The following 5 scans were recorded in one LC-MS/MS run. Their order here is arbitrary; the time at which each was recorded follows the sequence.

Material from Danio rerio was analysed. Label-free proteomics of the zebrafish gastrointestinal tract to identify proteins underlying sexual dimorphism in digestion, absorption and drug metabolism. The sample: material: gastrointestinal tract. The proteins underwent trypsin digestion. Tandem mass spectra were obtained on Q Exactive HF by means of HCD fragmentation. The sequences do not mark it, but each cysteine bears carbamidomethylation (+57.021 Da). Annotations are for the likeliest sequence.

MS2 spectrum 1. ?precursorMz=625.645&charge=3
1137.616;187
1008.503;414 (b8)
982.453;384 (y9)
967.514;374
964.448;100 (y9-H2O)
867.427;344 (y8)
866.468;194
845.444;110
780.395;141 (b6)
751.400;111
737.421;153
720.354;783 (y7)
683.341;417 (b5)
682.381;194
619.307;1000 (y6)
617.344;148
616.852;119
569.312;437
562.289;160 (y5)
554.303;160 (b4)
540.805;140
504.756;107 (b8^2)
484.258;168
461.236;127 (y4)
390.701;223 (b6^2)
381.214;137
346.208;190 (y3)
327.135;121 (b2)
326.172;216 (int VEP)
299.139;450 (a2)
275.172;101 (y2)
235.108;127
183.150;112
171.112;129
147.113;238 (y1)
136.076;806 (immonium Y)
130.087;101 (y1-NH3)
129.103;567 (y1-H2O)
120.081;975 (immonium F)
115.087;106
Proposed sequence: YYKVEPLDFTGTDAQK - 0.99
Looks chimeric with: IGLTELKDFSK [z=2] - b2 171.11, y3 381.21, y6 737.42, y7 866.47, y8 967.51, y10 1137.62
Recorded at 51.2 min

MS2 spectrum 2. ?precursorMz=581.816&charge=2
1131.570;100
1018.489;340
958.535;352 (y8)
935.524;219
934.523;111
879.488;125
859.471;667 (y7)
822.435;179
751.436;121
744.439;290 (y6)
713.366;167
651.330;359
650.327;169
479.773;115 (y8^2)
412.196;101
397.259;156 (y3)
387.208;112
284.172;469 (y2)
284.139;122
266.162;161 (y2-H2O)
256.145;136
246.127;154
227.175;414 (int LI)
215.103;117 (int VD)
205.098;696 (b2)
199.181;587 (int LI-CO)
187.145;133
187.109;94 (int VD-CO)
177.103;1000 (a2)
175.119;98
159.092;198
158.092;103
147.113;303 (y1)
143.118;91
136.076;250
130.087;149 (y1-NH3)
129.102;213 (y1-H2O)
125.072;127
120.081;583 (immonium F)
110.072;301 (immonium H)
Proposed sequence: GFVDSFLIHK - 0.99
Recorded at 62.7 min

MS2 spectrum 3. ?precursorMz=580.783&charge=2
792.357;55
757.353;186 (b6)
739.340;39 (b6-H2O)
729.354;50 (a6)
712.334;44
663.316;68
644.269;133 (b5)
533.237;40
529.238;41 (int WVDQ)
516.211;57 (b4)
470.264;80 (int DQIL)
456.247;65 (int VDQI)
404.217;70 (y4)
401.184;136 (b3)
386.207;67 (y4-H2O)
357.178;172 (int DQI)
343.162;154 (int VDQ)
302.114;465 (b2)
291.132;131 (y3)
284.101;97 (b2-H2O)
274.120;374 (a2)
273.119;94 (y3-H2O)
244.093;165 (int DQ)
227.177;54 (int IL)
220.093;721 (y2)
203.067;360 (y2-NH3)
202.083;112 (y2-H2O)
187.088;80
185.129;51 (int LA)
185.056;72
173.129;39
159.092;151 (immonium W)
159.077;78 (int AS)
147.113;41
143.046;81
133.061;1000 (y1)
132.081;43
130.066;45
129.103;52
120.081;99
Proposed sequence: DWVDQILASN - 0.99
Recorded at 73.5 min

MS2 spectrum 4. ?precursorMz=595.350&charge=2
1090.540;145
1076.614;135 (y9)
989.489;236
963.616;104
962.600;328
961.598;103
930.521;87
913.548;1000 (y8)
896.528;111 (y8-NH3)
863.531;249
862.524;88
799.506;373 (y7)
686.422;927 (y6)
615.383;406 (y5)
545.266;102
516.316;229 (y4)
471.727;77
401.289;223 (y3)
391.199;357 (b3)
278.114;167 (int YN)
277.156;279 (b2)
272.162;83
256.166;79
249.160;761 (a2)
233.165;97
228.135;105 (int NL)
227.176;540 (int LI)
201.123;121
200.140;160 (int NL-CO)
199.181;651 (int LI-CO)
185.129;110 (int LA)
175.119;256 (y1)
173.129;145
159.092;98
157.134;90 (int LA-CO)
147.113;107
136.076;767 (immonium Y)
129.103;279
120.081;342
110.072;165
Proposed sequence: LYNLAVDLIR - 0.99
Recorded at 70.9 min

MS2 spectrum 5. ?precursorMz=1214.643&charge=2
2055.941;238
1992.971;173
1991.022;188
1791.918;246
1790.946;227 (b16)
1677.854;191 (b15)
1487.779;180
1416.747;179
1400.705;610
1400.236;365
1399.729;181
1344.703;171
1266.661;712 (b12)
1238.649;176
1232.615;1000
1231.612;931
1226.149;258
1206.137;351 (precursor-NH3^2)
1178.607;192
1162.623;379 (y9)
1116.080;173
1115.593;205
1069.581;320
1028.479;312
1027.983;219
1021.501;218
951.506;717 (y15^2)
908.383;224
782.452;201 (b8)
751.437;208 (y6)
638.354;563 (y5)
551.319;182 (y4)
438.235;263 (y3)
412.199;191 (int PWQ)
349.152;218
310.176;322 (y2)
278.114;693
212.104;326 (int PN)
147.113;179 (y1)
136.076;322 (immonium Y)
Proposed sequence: VVGGVDVRPNSWPWQISLQYK - 0.99
Recorded at 72.1 min